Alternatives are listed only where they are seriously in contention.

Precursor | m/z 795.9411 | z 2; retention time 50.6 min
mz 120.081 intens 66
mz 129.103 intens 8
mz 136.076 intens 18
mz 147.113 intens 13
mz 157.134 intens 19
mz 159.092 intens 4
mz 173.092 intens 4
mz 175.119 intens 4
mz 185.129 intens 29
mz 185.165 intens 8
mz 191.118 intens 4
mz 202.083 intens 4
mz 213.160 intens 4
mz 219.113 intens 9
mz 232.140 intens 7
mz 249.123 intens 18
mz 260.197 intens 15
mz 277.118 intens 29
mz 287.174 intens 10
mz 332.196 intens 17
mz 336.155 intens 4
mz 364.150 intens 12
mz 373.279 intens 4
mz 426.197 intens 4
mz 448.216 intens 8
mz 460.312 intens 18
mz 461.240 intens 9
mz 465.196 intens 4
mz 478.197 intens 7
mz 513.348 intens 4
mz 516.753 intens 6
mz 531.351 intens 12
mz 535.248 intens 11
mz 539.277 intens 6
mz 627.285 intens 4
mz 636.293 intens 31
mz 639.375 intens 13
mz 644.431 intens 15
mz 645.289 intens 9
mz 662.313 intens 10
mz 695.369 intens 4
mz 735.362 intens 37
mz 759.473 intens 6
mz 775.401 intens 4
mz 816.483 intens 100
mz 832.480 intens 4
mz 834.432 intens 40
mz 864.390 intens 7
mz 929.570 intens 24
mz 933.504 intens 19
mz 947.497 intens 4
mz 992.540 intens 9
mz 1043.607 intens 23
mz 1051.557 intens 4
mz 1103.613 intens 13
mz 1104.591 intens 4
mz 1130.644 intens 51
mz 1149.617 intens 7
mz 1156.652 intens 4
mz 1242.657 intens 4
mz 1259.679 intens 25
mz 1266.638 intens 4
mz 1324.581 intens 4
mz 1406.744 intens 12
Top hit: LAFESNIGDLASILK
Estimated probability: 0.99
Modifications: none
Chemical formula: C72H119N17O23
Precursor mass error: +0.7 ppm
Matched intensity: 65%
Bond coverage: 13 of 14
From protein: Cleavage stimulation factor subunit 3 (CSTF3, Q12996)
Position in protein: 489-503
Organism: Homo sapiens
Assigned peaks:
- y1, 147.113
- y2, 260.197
- y3, 373.279
- y4, 460.312
- y5, 531.351
- y6, 644.431
- y7, 759.473
- y8, 816.483
- y9, 929.570
- y10, 1043.607
- y11, 1130.644
- y12, 1259.679
- y13, 1406.744
- b2, 185.129
- b3, 332.196
- b4, 461.240
- b6, 662.313
- b7, 775.401
- y1-H2O, 129.103
- y5-H2O, 513.348
- y12-NH3, 1242.657
- y13-NH3++, 695.369
- b6-NH3, 645.289
- a2, 157.134
- internal-AF-CO, 191.118
- internal-SN, 202.083
- internal-AF, 219.113
- internal-FE-CO, 249.123
- internal-FE, 277.118
- internal-FES, 364.150
- internal-FESN, 478.197
- Imm-F, 120.081

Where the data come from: Sample from Homo sapiens. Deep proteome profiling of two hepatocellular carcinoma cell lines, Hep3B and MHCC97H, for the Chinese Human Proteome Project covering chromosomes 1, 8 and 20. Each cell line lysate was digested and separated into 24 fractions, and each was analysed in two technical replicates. The sample: run type: fraction series; strain: Hep3B; material: cells; health: hepatocellular carcinoma; method: Q Exactive, data-dependent LC-MS/MS; fraction: fraction 15. Fragmentation type: HCD.